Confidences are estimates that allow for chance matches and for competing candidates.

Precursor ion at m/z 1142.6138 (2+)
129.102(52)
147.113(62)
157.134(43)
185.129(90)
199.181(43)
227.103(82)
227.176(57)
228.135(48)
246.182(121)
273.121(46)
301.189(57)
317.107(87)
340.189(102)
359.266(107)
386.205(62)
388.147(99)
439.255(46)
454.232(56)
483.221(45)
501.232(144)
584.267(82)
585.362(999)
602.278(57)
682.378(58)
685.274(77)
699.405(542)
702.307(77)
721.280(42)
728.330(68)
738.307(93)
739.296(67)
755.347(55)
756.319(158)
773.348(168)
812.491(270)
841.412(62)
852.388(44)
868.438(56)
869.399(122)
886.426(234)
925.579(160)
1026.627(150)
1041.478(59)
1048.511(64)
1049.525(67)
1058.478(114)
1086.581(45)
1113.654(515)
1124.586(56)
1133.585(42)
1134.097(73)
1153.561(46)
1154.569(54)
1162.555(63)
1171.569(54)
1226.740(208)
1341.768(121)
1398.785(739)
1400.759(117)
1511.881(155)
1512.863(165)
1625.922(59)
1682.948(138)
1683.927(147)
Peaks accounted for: y1-H2O = 129.102 | y1 = 147.113 | a2 = 157.134 | b2 = 185.129 | int(LL-CO) = 199.181 | int(PE) = 227.103 | int(LL) = 227.176 | int(NL) = 228.135 | y2 = 246.182 | int(ASN) = 273.121 | int(PEI) = 340.189 | y3 = 359.266 | b4 = 386.205 | int(ASND) = 388.147 | int(PEIV) = 439.255 | int(LNPE) = 454.232 | b5-H2O = 483.221 | b5 = 501.232 | b6-H2O = 584.267 | y5 = 585.362 | b6 = 602.278 | y6-NH3 = 682.378 | y6 = 699.405 | b8-H2O = 755.347 | b8-NH3 = 756.319 | b8 = 773.348 | y7 = 812.491 | b9-NH3 = 869.399 | b9 = 886.426 | y8 = 925.579 | y9 = 1026.627 | b11 = 1058.478 | y10 = 1113.654 | precursor-NH3++ = 1134.097 | b12-H2O = 1153.561 | b12-H2O isotope = 1154.569 | b12 = 1171.569 | y11 = 1226.740 | y12 = 1341.768 | y13 = 1398.785 | y14 = 1511.881 | y15 = 1625.922 | y16 = 1682.948
Top hit: IASNDTGNLGDISTLLNPEIVK (secure)
Explained intensity: 81%
Bonds covered: 18 of 21
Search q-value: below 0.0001
Taxon: Cellulophaga lytica
Order not fixed by the main ion series: I1-A2, S3-N4, P18-E19

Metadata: The study's record names Cellulophaga lytica and Pseudosulfitobacter pseudonitzschiae. Sample conditions: material: cells from agar colonies; medium: RMAR agar (1.2% agar). Proteolysis was carried out with trypsin. Data were collected with HCD fragmentation on Orbitrap Exploris 480.